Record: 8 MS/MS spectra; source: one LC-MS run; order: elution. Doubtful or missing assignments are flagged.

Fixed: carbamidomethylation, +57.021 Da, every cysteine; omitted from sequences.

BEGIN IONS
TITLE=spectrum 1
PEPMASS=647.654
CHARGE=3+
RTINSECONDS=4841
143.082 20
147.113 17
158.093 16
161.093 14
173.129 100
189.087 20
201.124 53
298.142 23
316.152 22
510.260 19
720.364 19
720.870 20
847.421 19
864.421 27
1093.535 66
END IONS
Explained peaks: 147.11 y1 +K | 510.26 y4 +SFE | 847.42 y7 +SLH | 720.36 y13++ | 189.09 b2 +ST | 161.09 a2 | 720.87 y13++ isotope
ID: STNAQLEGGVHSLHSFEK
Confidence in the match: fairly high, 90%
Could also be: nothing close
Calculated mass: 1939.9388 Da; Backbone bonds with an ion: 5 of 17

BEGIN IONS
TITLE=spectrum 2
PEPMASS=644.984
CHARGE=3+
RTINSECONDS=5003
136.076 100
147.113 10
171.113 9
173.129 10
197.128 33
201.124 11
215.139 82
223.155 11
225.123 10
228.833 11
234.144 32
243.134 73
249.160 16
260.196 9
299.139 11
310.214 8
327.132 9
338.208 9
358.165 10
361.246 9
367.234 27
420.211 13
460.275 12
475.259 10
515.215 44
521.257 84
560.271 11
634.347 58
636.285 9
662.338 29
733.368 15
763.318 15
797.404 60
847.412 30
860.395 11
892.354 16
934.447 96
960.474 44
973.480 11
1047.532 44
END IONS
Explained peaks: 147.11 y1 +K | 234.14 y2 +S | 420.21 y4 +GE | 521.26 y5 +T | 634.35 y6 +I | 797.40 y7 +Y | 960.47 y8 +Y | 860.40 b7 | 973.48 b8 +I | 136.08 imm(Y)
ID: MKENQTQIYYITGESK
Confidence in the match: high, 99%
Could also be: nothing close
Calculated mass: 1931.9299 Da; Backbone bonds with an ion: 8 of 15

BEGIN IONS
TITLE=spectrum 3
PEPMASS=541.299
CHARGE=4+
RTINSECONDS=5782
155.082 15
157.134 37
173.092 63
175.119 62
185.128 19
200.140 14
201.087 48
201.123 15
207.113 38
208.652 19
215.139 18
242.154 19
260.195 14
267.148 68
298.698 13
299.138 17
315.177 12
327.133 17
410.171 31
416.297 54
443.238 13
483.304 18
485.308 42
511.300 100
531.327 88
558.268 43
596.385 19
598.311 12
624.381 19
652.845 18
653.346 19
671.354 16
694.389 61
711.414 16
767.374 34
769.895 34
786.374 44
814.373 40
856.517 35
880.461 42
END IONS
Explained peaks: 260.20 y2 +LK | 485.31 y4 +PQ | 856.52 y7 +DKK | 652.85 y11++ | 769.90 y13++ +SF | 315.18 b3 +ASR | 511.30 b5 +PV | 624.38 b6 +L | 711.41 b7 +S | 694.39 b7-NH3 | 483.30 a5 | 596.39 a6 | 653.35 y11++ isotope
ID: ASRPVLSFDDAFDKKPQLK
Confidence in the match: fairly high, 90%
Could also be: nothing close
Calculated mass: 2161.1532 Da; Backbone bonds with an ion: 8 of 18

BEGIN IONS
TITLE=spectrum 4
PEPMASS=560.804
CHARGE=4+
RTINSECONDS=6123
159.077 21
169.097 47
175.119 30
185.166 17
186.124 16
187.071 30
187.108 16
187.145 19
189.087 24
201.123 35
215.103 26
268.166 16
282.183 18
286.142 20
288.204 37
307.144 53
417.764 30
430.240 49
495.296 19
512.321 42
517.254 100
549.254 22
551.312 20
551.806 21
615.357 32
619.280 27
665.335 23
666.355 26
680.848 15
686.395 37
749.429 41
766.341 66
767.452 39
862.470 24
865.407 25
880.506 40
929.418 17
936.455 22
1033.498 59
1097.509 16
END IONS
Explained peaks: 307.14 y2 +CK | 766.34 y6 | 865.41 y7 +V | 936.46 y8 +A | 1033.50 y9 +P | 517.25 y9++ | 680.85 y12++ +VDL | 186.12 b2 +KG | 512.32 b5 +VNL | 767.45 b8 +PGT | 169.10 b2-NH3 | 268.17 b3-NH3 | 495.30 b5-NH3 | 749.43 b8-H2O | 159.08 internal GT | 187.11 internal VS | 215.10 internal VD | 282.18 internal LPA
ID: KGVNLPGTIVDLPAVSEKDCK
Confidence in the match: fairly high, 90%
Could also be: nothing close
Calculated mass: 2239.1882 Da; Backbone bonds with an ion: 9 of 20

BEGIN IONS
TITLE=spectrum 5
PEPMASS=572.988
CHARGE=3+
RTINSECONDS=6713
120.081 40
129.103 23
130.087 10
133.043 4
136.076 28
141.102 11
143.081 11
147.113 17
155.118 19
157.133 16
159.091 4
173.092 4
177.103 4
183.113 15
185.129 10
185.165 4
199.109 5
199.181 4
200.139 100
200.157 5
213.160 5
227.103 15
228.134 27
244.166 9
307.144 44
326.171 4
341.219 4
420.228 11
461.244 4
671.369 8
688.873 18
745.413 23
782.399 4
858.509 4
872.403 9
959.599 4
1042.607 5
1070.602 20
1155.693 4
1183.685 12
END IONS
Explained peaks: 147.11 y1 +K | 307.14 y2 +C | 420.23 y3 +L | 688.87 y12++ | 745.41 y13++ +L | 228.13 b2 +NI | 341.22 b3 +L | 129.10 y1-H2O | 130.09 y1-NH3 | 200.14 a2 | 199.11 internal EP-CO | 227.10 internal EP | 120.08 imm(F) | 133.04 imm(C(cam))
ID: NILGGTVFREPILCK
Confidence in the match: fairly high, 90%
Could also be: nothing close
Calculated mass: 1715.9393 Da; Backbone bonds with an ion: 5 of 14

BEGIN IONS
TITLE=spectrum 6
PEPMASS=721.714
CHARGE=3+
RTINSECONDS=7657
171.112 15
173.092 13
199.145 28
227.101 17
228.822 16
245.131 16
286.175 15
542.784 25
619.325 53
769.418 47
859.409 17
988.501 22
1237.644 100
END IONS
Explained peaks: 769.42 y7 | 1237.64 y11 | 619.33 y11++ | 171.11 b2 +LG | 988.50 y18-NH3++ | 173.09 internal TA | 227.10 internal PE | 286.18 internal LTA
ID: LGENNLTAIPEEIGHLDSLK
Confidence in the match: low, 60%
Could also be: nothing close

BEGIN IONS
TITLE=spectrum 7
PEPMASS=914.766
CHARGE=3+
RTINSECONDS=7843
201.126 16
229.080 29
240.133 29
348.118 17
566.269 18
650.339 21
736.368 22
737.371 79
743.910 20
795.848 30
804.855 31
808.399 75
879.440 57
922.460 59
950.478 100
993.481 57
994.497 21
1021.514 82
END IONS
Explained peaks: 650.34 y6 | 737.37 y7 +S | 808.40 y8 +A | 879.44 y9 +A | 950.48 y10 +A | 1021.51 y11 +A | 804.86 b13++ | 240.13 b2-H2O | 795.85 b13-H2O++
ID: EKLCYVAHDFESELAAAASSSSLEK
Confidence in the match: fairly high, 90%
Could also be: nothing close
Calculated mass: 2741.2854 Da; Backbone bonds with an ion: 7 of 24

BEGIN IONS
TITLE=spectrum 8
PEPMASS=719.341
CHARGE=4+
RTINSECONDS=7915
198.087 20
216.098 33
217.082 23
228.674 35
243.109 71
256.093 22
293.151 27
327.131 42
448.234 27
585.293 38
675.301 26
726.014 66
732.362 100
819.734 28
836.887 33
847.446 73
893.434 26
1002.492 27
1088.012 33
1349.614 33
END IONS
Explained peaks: 448.23 y3 +LCR | 585.29 y4 +H | 293.15 y4++ | 732.36 y5 +F | 1349.61 y11 | 675.30 y11++ | 836.89 y14++ +SHV | 893.43 y15++ +L | 1002.49 y17++ +AF | 1088.01 y19++ +GN | 216.10 b3 +GAS | 198.09 b3-H2O | 327.13 b4-H2O | 217.08 internal SE | 243.11 internal GQG
ID: GASEGQGLGNAFLSHVSACDALFHLCR
Confidence in the match: fairly high, 90%
Could also be: nothing close
Calculated mass: 2873.3337 Da; Backbone bonds with an ion: 9 of 26

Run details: The sample was sourced from Caenorhabditis elegans. Young adult worms sonicated in PTS buffer; biotinylated proteins enriched on streptavidin agarose; reduced, alkylated, trypsin digested, detergent removed, C18 desalted. Sample conditions: material: whole animals, neuronal proteins labelled by TurboID; genotype: pan-neuronal pkc-1(A160E) gain of function; pan-neuronal TurboID; time: young adult; extract: streptavidin-enriched proteins, total peptides. Proteins were digested with trypsin. Instrument: Q Exactive HF, HCD.